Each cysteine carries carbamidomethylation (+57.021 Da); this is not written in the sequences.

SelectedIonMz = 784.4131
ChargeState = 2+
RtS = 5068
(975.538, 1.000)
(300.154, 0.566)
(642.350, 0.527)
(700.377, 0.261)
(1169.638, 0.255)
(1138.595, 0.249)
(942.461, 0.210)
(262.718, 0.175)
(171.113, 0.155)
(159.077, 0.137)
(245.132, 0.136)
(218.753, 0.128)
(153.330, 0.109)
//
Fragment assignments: y6 at 642.350 | y9 at 975.538 | y10 at 1138.595 | b2 at 159.077 | int AV at 171.113 | int EAV at 300.154
Proposed peptide: SAASLYPVHPEAVAR
P(correct): 90%
Other possibilities: none
Elemental formula: C70H110N20O21; Monoisotopic mass: 1566.8154 Da; Mass error: -2.4 ppm; Bonds covered: 4 of 14; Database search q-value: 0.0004; Protein match: Acetyl-coenzyme A synthetase 1 (acsA1, Q9I558); Protein positions: 2-16

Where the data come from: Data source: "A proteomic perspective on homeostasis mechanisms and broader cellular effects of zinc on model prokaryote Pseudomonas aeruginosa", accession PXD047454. Sample: Pseudomonas aeruginosa PAO1. Cleavage enzyme: trypsin. What were the spectra measured on? Q Exactive.